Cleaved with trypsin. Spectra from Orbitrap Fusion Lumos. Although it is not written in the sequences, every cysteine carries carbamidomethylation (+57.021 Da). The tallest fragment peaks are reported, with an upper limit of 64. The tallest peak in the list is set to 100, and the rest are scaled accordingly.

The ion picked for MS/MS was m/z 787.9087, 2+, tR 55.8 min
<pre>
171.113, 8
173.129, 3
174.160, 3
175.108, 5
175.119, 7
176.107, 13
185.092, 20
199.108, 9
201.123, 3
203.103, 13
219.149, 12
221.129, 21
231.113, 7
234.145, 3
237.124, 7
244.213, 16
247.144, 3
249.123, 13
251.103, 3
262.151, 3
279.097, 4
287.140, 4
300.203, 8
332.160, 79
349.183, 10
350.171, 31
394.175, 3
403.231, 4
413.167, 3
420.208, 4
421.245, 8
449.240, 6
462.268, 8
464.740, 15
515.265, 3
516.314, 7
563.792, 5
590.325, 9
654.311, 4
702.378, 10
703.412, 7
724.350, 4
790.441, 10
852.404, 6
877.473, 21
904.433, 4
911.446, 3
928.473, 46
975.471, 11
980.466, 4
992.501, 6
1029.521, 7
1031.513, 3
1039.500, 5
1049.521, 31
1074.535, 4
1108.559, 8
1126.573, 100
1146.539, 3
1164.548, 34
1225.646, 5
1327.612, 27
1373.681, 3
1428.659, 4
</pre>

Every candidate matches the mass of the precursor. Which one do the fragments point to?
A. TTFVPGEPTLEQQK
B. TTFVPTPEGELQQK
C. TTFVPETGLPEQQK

B, that is, TTFVPTPEGELQQK. Matches among the b and y ions: 9 for A, 13 for B and 9 for C.

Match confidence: 99%
Annotated peaks:
171.113 → internal PT-CO
175.108 → a2
185.092 → b2-H2O
199.108 → internal PT
203.103 → b2
219.149 → internal FV-CO
221.129 → internal TF-CO
231.113 → internal TF-H2O
247.144 → internal FV
249.123 → internal TF
332.160 → b3-H2O
350.171 → b3
403.231 → y3
413.167 → internal PEGE
421.245 → a4
449.240 → b4
464.740 → y8^2
515.265 → y9^2
516.314 → y4
563.792 → y10^2
654.311 → internal PEGELQ
702.378 → y6
911.446 → y8-NH3
928.473 → y8
1029.521 → y9
1108.559 → y10-H2O
1126.573 → y10
1225.646 → y11